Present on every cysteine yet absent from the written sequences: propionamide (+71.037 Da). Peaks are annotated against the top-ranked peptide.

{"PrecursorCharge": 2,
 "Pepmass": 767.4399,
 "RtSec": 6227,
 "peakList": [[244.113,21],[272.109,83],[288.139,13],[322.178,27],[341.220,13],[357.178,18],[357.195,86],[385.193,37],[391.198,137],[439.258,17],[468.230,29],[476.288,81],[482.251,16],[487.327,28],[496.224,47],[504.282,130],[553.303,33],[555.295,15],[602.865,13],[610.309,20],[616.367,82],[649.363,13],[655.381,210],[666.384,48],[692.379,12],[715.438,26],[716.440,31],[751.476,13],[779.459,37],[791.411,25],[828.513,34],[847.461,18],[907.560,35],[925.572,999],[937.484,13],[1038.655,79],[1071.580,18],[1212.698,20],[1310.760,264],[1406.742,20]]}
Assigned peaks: y4 (487.327), y5 +E (616.367), y6 +V (715.438), y7 +L (828.513), y8 +P (925.572), y9 +I (1038.655), y10 +C (1212.698), y11^2+ +P (655.381), b3 +[Gln->pyro-Glu]-QLP (322.178), b4 +C (496.224), y8-H2O (907.560), a4 (468.230), int. PC-CO (244.113), int. PC (272.109), int. CI (288.139), int. NLL (341.220), int. ENL (357.178), int. LPC (385.193), int. PLVE (439.258), int. PLVENL (666.384)
Peptide: [Gln->pyro-Glu]-QLPCIPLVENLLK [very strong, 99%]
Molecular formula: C71H120N16O19S | Error: +1.0 ppm | Intensity explained: 65% | Cleavages seen: 8 of 12 | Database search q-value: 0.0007 | Protein: Calmodulin-regulated spectrin-associated protein 2 (CAMSAP2, Q08AD1) | Observed mass: 1532.865 Da | Order not shown by the fragments: Q1-L2, N10-K13

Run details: organism=Homo sapiens. Recorded for this sample: material: cerebral cortex; clinical group: chronic traumatic encephalopathy; extract: sarkosyl-insoluble fraction. Cleavage enzyme: trypsin. Data acquired on timsTOF Pro.